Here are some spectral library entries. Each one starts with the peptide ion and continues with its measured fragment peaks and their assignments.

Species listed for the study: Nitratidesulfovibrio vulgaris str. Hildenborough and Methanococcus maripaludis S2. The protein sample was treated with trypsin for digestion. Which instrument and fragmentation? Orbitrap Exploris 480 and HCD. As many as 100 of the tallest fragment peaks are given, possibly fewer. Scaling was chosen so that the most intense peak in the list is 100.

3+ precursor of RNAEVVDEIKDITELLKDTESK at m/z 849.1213
(104.053, 6%)
(110.072, 14%)
(120.081, 15%)
(129.103, 100%) (y1-H2O)
(136.076, 12%)
(143.119, 7%)
(147.113, 9%) (y1)
(175.119, 12%)
(183.150, 14%)
(201.124, 7%)
(211.144, 13%)
(215.140, 6%)
(217.137, 10%)
(234.146, 6%) (y2)
(242.188, 8%)
(304.097, 8%)
(304.163, 7%)
(433.205, 13%)
(452.226, 6%)
(500.282, 6%)
(613.373, 9%)
(635.325, 13%) (b11 2+)
(641.819, 10%)
(642.341, 6%)
(665.341, 13%)
(681.353, 6%)
(682.856, 6%) (b12-H2O 2+)
(690.350, 43%)
(707.357, 6%) (y6)
(732.348, 10%)
(746.080, 8%)
(746.896, 20%)
(760.426, 12%) (y13 2+)
(771.404, 8%)
(784.396, 22%) (b7)
(784.713, 8%)
(806.183, 13%)
(806.433, 12%)
(813.451, 6%)
(820.443, 6%) (y7)
(822.432, 7%)
(831.474, 15%)
(839.917, 9%)
(840.418, 13%)
(843.121, 12%) (prec-H2O 3+)
(843.443, 15%) (prec-NH3 3+)
(845.436, 7%)
(871.534, 7%)
(898.438, 11%)
(913.465, 10%)
(914.534, 6%)
(915.533, 7%)
(920.512, 6%)
(924.462, 8%)
(927.478, 8%)
(928.486, 16%)
(930.538, 15%)
(933.956, 15%)
(951.510, 10%)
(957.496, 8%)
(973.525, 9%)
(989.190, 6%)
(991.467, 13%)
(1013.538, 13%)
(1023.539, 6%)
(1026.509, 15%) (b9)
(1030.521, 16%)
(1031.518, 39%)
(1031.877, 30%)
(1032.532, 48%) (b18-H2O 2+)
(1040.574, 10%)
(1041.571, 17%) (b18 2+)
(1043.607, 15%)
(1048.005, 10%)
(1048.521, 11%)
(1061.578, 8%)
(1062.581, 9%) (y9)
(1063.581, 9%) (y9 isotope)
(1074.577, 7%)
(1075.242, 7%)
(1083.526, 9%)
(1112.044, 53%)
(1113.016, 9%)
(1118.119, 8%)
(1118.608, 27%)
(1120.099, 21%)
(1130.574, 9%)
(1145.591, 16%) (y10-H2O)
(1150.601, 7%)
(1154.640, 7%)
(1156.612, 9%) (b20 2+)
(1163.605, 9%) (y10)
(1176.098, 19%)
(1232.632, 11%)
(1233.154, 9%)
(1244.631, 11%)
(1245.621, 12%)
(1282.639, 10%)
(1379.689, 28%)
(1391.710, 10%) (y12)
Confidence in the match: confident, 99%

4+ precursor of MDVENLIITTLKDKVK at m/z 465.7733
(102.056, 3%) (Imm-E)
(104.053, 14%) (Imm-M)
(129.103, 16%) (y1-H2O)
(130.087, 6%) (y1-NH3)
(147.113, 16%) (y1)
(183.113, 2%)
(187.109, 11%) (DV-CO internal)
(187.145, 13%) (IT-CO internal)
(197.129, 2%) (IT-H2O internal)
(199.181, 20%) (LI-CO internal)
(200.141, 3%) (NL-CO internal)
(201.071, 3%)
(201.125, 2%) (VE-CO internal)
(203.103, 3%) (TT internal)
(215.104, 5%) (DV internal)
(215.140, 9%) (IT internal)
(219.081, 3%) (a2)
(226.082, 2%) (EN-H2O internal)
(227.177, 8%) (LI internal)
(228.136, 3%) (NL internal)
(228.174, 2%)
(229.120, 5%) (VE internal)
(244.095, 4%) (EN internal)
(246.183, 5%) (y2)
(247.075, 16%) (b2)
(298.178, 8%)
(299.070, 3%)
(318.149, 2%) (a3)
(329.152, 3%)
(343.164, 7%) (VEN internal)
(344.150, 4%)
(346.145, 13%) (b3)
(349.225, 2%) (y9 3+)
(357.176, 3%) (ENL internal)
(372.227, 3%) (KDK internal)
(374.277, 7%) (y3)
(377.186, 2%)
(385.692, 5%)
(386.199, 3%)
(394.762, 2%)
(395.196, 3%)
(407.269, 6%) (y7-H2O 2+)
(407.765, 3%)
(416.271, 16%) (y7 2+)
(425.238, 2%)
(435.777, 3%)
(436.279, 3%)
(440.268, 3%)
(447.190, 3%) (a4)
(456.263, 3%)
(457.179, 2%) (b4-H2O)
(457.788, 11%) (y8-H2O 2+)
(458.186, 3%)
(471.294, 4%) (y4-H2O)
(473.138, 2%)
(475.189, 9%) (b4)
(489.306, 10%) (y4)
(500.222, 2%)
(505.328, 6%)
(514.331, 19%) (y9-H2O 2+)
(523.337, 100%) (y9 2+)
(559.315, 4%)
(570.874, 4%) (y10-H2O 2+)
(571.272, 3%)
(572.205, 4%) (b5-NH3)
(579.879, 31%) (y10 2+)
(584.380, 2%)
(586.223, 4%)
(589.231, 24%) (b5)
(591.232, 2%)
(599.392, 3%) (y5-H2O)
(603.248, 2%)
(609.288, 2%)
(617.400, 15%) (y5)
(636.922, 3%)
(639.334, 3%)
(641.408, 2%)
(657.293, 4%)
(672.398, 3%)
(674.321, 4%) (a6)
(685.290, 5%) (b6-NH3)
(685.429, 5%)
(687.405, 3%)
(693.948, 2%)
(702.314, 18%) (b6)
(730.486, 14%) (y6)
(748.961, 2%) (y13-H2O 2+)
(757.968, 3%) (y13 2+)
(758.471, 3%) (y13 2+ isotope)
(768.463, 3%)
(786.472, 7%)
(800.492, 3%)
(813.525, 2%) (y7-H2O)
(831.535, 23%) (y7)
(881.535, 2%)
(899.558, 6%)
(914.578, 4%) (y8-H2O)
(932.581, 29%) (y8)
(1013.664, 2%)
(1045.660, 6%) (y9)
Confidence in the match: confident, 99%

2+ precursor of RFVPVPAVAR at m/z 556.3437
(104.054, 3%)
(110.072, 7%)
(112.087, 8%) (Imm-R-NH3)
(115.087, 7%)
(120.081, 9%) (Imm-F)
(129.103, 34%)
(136.076, 8%)
(140.083, 4%)
(141.104, 4%) (PA-CO internal)
(147.114, 6%)
(157.110, 19%) (y1-H2O)
(157.133, 6%)
(158.093, 7%) (y1-NH3)
(159.094, 3%)
(169.097, 9%) (PA internal)
(169.134, 6%) (VP-CO internal)
(171.114, 3%) (AV internal)
(171.150, 15%)
(175.120, 53%) (y1)
(185.131, 4%)
(185.167, 5%)
(187.108, 19%)
(197.129, 13%) (VP internal)
(199.145, 6%)
(213.160, 7%)
(215.142, 3%)
(217.136, 4%)
(229.131, 9%) (y2-NH3)
(235.111, 4%)
(240.138, 7%)
(244.168, 4%)
(245.130, 10%)
(248.163, 5%)
(259.157, 11%)
(268.169, 5%) (VPA internal)
(287.150, 6%) (b2-NH3)
(301.188, 14%)
(304.182, 5%) (b2)
(305.162, 7%)
(310.213, 6%)
(328.202, 3%) (y3-NH3)
(337.191, 5%)
(343.213, 3%)
(344.203, 4%)
(348.714, 6%) (b6 2+)
(361.247, 6%)
(365.184, 3%)
(372.228, 5%)
(375.251, 6%) (a3)
(378.738, 5%)
(384.237, 4%) (b7 2+)
(386.223, 4%) (b3-NH3)
(393.691, 6%)
(403.247, 6%) (b3)
(411.267, 3%)
(421.228, 4%)
(441.248, 5%)
(443.239, 4%)
(496.288, 9%) (y5-NH3)
(513.316, 10%) (y5)
(526.826, 5%)
(528.314, 9%)
(535.336, 4%)
(538.312, 7%)
(539.271, 8%)
(547.348, 7%)
(547.830, 100%) (prec-NH3 2+)
(569.288, 12%)
(569.798, 4%)
(571.377, 6%) (a5)
(571.831, 4%)
(599.370, 26%) (b5)
(618.294, 8%)
(625.830, 16%)
(633.329, 4%)
(664.868, 5%)
(682.375, 3%)
(683.381, 4%)
(709.439, 48%) (y7)
(731.378, 6%)
(739.472, 4%)
(747.409, 3%)
(748.429, 3%)
(756.462, 7%)
(767.463, 24%) (b7)
(786.378, 9%)
(796.472, 5%)
(799.477, 4%)
(808.507, 18%) (y8)
(838.532, 7%) (a8)
(847.471, 3%)
(848.452, 5%)
(849.470, 8%)
(866.531, 17%) (b8)
(899.477, 3%)
(909.575, 19%) (a9)
(937.569, 20%) (b9)
(955.577, 41%) (y9)
(965.559, 3%)
(1052.630, 18%)
Confidence in the match: confident, 99%

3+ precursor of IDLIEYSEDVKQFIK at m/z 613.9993
(102.056, 3%) (Imm-E)
(120.081, 9%) (Imm-F)
(121.514, 2%)
(129.102, 18%) (y1-H2O)
(130.086, 15%) (y1-NH3)
(136.076, 12%) (Imm-Y)
(147.113, 27%) (y1)
(157.134, 4%)
(173.129, 3%)
(183.113, 18%)
(199.181, 41%) (LI-CO internal)
(201.124, 55%) (a2)
(201.148, 3%)
(215.139, 12%) (IE-CO internal)
(227.175, 20%) (LI internal)
(229.089, 2%)
(229.119, 100%) (b2)
(243.135, 25%) (IE internal)
(247.108, 5%)
(251.102, 3%) (YS internal)
(260.197, 11%) (y2)
(265.119, 18%) (EY-CO internal)
(275.104, 3%) (EY-H2O internal)
(287.136, 3%)
(293.115, 6%) (EY internal)
(296.198, 6%)
(314.100, 2%) (SED-H2O internal)
(314.209, 4%) (a3)
(332.112, 5%) (SED internal)
(342.150, 2%)
(342.203, 49%) (b3)
(356.220, 12%) (LIE internal)
(358.163, 2%)
(362.136, 8%) (EYS-H2O internal)
(380.145, 3%) (EYS internal)
(381.750, 4%) (y6 2+)
(404.230, 2%) (KQF internal)
(406.198, 4%) (IEY internal)
(407.265, 11%) (y3)
(409.281, 11%)
(427.295, 4%) (a4)
(431.177, 2%) (SEDV internal)
(455.284, 2%) (b4)
(471.246, 14%) (DLIE internal)
(491.182, 2%)
(495.174, 5%) (YSED internal)
(503.782, 3%) (y8 2+)
(517.316, 10%) (y4-H2O)
(518.300, 6%) (y4-NH3)
(535.324, 18%) (y4)
(547.298, 24%) (y9 2+)
(594.242, 2%)
(606.207, 3%)
(619.826, 4%) (y10-H2O 2+)
(620.317, 4%) (y10-NH3 2+)
(624.213, 2%)
(628.831, 48%) (y10 2+)
(629.454, 2%)
(634.308, 3%)
(663.421, 23%) (y5)
(675.338, 3%)
(684.346, 40%) (y11-H2O 2+)
(687.330, 4%)
(693.352, 75%) (y11 2+)
(693.509, 3%)
(705.272, 2%)
(723.288, 3%)
(731.412, 2%)
(731.878, 3%)
(749.895, 49%) (y12 2+)
(762.489, 20%) (y6)
(806.438, 26%) (y13 2+)
(834.396, 4%)
(850.395, 5%)
(854.953, 4%)
(860.468, 4%)
(863.952, 27%) (y14 2+)
(877.514, 22%) (y7)
(947.491, 7%)
(961.433, 4%)
(979.444, 5%)
(988.544, 4%) (y8-H2O)
(997.466, 4%)
(1006.558, 21%) (y8)
(1075.576, 4%) (y9-H2O)
(1076.559, 2%) (y9-NH3)
(1092.530, 4%)
(1093.591, 59%) (y9)
(1108.502, 3%)
(1110.542, 5%)
(1126.517, 5%)
(1238.642, 4%) (y10-H2O)
(1239.600, 9%)
(1256.655, 40%) (y10)
(1352.679, 4%)
(1367.709, 7%)
(1368.677, 5%) (y11-NH3)
(1385.697, 30%) (y11)
(1467.701, 3%)
(1498.803, 4%)
Confidence in the match: confident, 99%

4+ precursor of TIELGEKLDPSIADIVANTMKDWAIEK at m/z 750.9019
(101.071, 4%)
(102.056, 3%) (Imm-E)
(120.081, 4%)
(129.103, 15%) (y1-H2O)
(130.087, 3%) (y1-NH3)
(136.076, 3%)
(142.123, 3%)
(143.119, 3%)
(147.113, 7%) (y1)
(157.134, 4%) (IA-CO internal)
(161.093, 3%)
(171.077, 2%)
(185.093, 2%) (PS internal)
(185.130, 3%) (IA internal)
(187.073, 3%) (GE internal)
(187.145, 100%) (a2)
(197.130, 2%) (b2-H2O)
(201.124, 4%) (SI internal)
(215.140, 33%) (b2)
(229.118, 3%) (LD internal)
(240.135, 3%)
(243.137, 4%) (IE internal)
(244.167, 3%)
(258.146, 6%) (y2-H2O)
(276.156, 9%) (y2)
(300.157, 7%) (ELG internal)
(344.183, 15%) (b3)
(389.240, 5%) (y3)
(399.225, 3%) (ADIV internal)
(428.251, 3%) (LGEK internal)
(457.265, 3%) (b4)
(460.277, 3%) (y4)
(484.241, 5%) (PSIAD internal)
(543.280, 7%)
(583.314, 2%) (b11-H2O 2+)
(618.306, 3%) (y10 2+)
(634.824, 7%)
(646.361, 8%) (y5)
(647.355, 3%)
(652.366, 2%)
(653.830, 8%) (y11 2+)
(656.364, 4%)
(668.017, 4%) (y18 3+)
(668.354, 6%) (y18 3+ isotope)
(670.383, 3%)
(687.381, 3%)
(689.379, 2%)
(703.364, 10%) (y12 2+)
(741.889, 3%) (b14 2+)
(759.908, 7%) (y13 2+)
(761.388, 6%) (y6)
(767.400, 5%)
(785.407, 10%)
(817.421, 13%) (y14 2+)
(840.448, 3%)
(848.779, 8%) (y23 3+)
(852.940, 20%) (y15 2+)
(867.459, 3%)
(869.476, 3%)
(873.959, 3%)
(884.496, 3%)
(886.474, 10%) (y24 3+)
(889.477, 7%) (y7)
(909.487, 6%) (y16 2+)
(909.977, 4%)
(918.448, 2%)
(923.486, 7%)
(929.484, 23%) (y25 3+)
(931.476, 3%)
(951.482, 5%)
(952.979, 3%)
(953.501, 5%)
(969.495, 5%)
(983.526, 2%)
(984.039, 3%)
(999.542, 10%) (b9)
(1001.523, 18%) (y18 2+)
(1020.525, 5%) (y8)
(1026.525, 3%)
(1031.520, 6%)
(1033.052, 2%)
(1033.569, 5%)
(1059.044, 7%) (y19 2+)
(1059.532, 6%)
(1082.580, 3%)
(1115.575, 5%) (y20 2+)
(1121.572, 5%) (y9)
(1134.638, 3%)
(1135.617, 4%)
(1139.594, 3%)
(1144.612, 3%)
(1165.618, 6%) (b11-H2O)
(1179.629, 2%) (y21 2+)
(1183.623, 7%) (b11)
(1235.613, 8%) (y10)
(1250.623, 2%)
(1268.646, 6%)
(1306.655, 13%) (y11)
(1405.729, 6%) (y12)
(1406.715, 4%)
Confidence in the match: confident, 99%